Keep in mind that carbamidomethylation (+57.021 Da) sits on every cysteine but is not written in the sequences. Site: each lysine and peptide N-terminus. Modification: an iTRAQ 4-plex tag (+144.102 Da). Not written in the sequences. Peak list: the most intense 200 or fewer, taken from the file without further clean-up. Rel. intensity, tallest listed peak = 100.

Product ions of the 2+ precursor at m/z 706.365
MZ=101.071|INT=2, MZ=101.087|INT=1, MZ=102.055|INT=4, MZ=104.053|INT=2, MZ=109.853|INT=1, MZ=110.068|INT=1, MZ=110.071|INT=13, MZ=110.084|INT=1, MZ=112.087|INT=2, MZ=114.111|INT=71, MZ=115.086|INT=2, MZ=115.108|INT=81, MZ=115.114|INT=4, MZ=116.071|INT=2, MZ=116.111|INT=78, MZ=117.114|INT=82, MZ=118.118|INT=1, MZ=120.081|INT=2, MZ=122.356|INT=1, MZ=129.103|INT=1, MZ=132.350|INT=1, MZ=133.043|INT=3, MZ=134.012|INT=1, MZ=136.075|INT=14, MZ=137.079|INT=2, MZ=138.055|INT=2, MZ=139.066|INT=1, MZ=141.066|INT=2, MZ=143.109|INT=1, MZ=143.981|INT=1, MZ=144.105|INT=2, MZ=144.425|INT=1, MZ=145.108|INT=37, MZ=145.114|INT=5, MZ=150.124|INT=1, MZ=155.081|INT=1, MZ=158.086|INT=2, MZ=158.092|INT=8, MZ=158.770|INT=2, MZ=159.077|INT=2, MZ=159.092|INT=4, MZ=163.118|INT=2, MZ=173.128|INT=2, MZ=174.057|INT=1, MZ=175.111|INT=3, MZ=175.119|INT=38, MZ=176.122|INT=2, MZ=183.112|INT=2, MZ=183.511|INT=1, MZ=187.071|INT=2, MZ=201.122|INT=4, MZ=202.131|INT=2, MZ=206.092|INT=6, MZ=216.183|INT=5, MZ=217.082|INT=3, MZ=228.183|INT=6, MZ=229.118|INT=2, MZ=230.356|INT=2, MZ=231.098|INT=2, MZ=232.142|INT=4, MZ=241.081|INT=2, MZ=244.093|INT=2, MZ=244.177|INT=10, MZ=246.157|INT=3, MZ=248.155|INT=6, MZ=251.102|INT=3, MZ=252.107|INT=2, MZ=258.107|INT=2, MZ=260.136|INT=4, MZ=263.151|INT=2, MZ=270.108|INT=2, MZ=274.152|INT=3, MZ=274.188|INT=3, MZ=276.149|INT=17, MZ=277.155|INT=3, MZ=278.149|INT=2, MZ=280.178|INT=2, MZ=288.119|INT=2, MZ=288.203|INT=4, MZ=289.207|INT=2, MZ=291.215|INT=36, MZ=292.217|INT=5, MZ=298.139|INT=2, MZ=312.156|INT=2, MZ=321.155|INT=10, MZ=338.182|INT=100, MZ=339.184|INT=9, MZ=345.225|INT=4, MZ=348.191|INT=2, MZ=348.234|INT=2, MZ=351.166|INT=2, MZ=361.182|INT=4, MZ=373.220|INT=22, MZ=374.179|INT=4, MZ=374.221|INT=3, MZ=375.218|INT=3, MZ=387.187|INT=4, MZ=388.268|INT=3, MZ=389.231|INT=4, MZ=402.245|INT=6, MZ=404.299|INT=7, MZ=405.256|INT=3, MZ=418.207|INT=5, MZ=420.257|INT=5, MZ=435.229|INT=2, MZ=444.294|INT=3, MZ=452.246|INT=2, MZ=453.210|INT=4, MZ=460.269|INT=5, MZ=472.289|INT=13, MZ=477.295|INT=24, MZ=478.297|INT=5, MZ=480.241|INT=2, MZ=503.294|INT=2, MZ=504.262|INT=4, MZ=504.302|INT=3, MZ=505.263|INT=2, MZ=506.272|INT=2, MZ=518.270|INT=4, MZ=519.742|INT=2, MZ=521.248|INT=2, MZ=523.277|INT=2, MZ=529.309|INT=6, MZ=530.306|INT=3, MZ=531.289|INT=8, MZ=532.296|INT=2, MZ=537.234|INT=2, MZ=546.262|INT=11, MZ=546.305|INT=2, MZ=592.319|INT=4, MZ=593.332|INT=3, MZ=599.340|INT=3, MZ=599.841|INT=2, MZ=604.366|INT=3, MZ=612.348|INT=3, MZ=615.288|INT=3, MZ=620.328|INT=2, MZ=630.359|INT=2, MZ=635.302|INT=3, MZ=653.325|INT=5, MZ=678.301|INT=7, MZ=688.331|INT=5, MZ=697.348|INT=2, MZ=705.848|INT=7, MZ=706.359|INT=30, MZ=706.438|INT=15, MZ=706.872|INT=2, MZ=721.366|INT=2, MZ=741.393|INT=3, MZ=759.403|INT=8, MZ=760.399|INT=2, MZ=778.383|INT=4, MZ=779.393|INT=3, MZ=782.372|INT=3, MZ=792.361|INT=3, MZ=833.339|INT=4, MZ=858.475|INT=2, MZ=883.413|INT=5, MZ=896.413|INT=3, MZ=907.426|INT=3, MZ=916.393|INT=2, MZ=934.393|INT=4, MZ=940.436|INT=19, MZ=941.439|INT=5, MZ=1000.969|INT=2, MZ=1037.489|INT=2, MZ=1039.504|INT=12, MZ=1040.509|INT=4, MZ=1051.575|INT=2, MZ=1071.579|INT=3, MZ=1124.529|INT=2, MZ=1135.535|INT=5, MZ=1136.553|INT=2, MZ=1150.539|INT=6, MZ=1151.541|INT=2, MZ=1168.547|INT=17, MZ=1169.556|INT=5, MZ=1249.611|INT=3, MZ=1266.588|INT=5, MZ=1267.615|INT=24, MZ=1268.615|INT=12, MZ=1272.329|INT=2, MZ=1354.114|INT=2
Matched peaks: 175.119 y1 +R, 338.182 y2 +Y, 453.210 y3 +D, 653.325 y5 +VT, 782.372 y6 +E, 883.413 y7 +T, 940.436 y8 +G, 1039.504 y9 +V, 1168.547 y10 +E, 244.177 b1 +V, 373.220 b2 +E, 472.289 b3 +V, 529.309 b4 +G, 630.359 b5 +T, 759.403 b6 +E, 858.475 b7 +V, 158.092 y1-NH3, 321.155 y2-NH3, 537.234 y4-NH3, 1150.539 y10-H2O, 612.348 b5-H2O, 741.393 b6-H2O, 216.183 a1, 345.225 a2, 444.294 a3, 706.359 parent²⁺, 141.066 internal GT-H2O, 159.077 internal GT, 173.128 internal VT-CO, 183.112 internal VT-H2O, 201.122 internal VT, 217.082 internal TD, 229.118 internal EV, 231.098 internal TE, 270.108 internal GTE-H2O, 288.119 internal GTE, 387.187 internal EVGT, 102.055 immonium E, 112.087 immonium R-NH3, 136.075 immonium Y, 145.108 intact tag, 114.111 tag reporter, 115.108 tag reporter, 115.114 tag reporter, 116.111 tag reporter, 117.114 tag reporter, 118.118 tag reporter isotope, 137.079 immonium Y isotope, 176.122 y1 isotope, 339.184 y2 isotope, 374.221 b2 isotope, 941.439 y8 isotope, 1040.509 y9 isotope, 1151.541 y10-H2O isotope, 1169.556 y10 isotope
First choice: VEVGTEVTDYR (0.99)
PTMs: only the fixed ones
Formula: C58[13C]3H98N15[15N]O22
Bonds covered: 10 of 10
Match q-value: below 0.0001
Protein: Acetyl-CoA carboxylase 1 (Acaca, Q5SWU9)
Taxon: Mus musculus
Stretches of unproven order: none

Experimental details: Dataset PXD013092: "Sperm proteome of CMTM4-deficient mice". Sampled organism(s): Mus musculus. Sample conditions: material: sperm; itraq mix: Cmtm4 knockout and wild type. Protein digestion was performed with trypsin. Data were collected on Q Exactive.